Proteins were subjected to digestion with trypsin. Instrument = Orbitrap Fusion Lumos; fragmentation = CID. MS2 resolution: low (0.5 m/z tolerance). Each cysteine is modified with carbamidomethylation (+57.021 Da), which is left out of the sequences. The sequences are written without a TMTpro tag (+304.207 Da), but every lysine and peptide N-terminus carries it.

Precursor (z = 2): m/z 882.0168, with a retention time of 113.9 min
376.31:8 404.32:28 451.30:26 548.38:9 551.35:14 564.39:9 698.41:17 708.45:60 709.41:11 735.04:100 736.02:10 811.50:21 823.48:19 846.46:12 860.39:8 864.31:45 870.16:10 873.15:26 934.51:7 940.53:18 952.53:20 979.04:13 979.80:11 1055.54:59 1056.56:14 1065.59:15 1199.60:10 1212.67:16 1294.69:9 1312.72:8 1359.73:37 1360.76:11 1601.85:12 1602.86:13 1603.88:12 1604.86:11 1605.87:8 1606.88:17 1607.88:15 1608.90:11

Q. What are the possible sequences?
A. VFFLEDGSLK
Estimated confidence: 99%
Close rivals: none in contention

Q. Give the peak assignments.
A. 451.30 = y_1; 564.39 = y_2; 708.45 = y_4; 823.48 = y_5; 952.53 = y_6; 1065.59 = y_7; 1212.67 = y_8; 1359.73 = y_9; 404.32 = b_1; 551.35 = b_2; 698.41 = b_3; 811.50 = b_4; 940.53 = b_5; 1055.54 = b_6; 1199.60 = b_8; 1312.72 = b_9; 934.51 = y_6-H2O; 1294.69 = b_9-H2O; 376.31 = a_1; 873.15 = precursor-H2O^2; 709.41 = y_4 M+1; 1056.56 = b_6 M+1; 1360.76 = y_9 M+1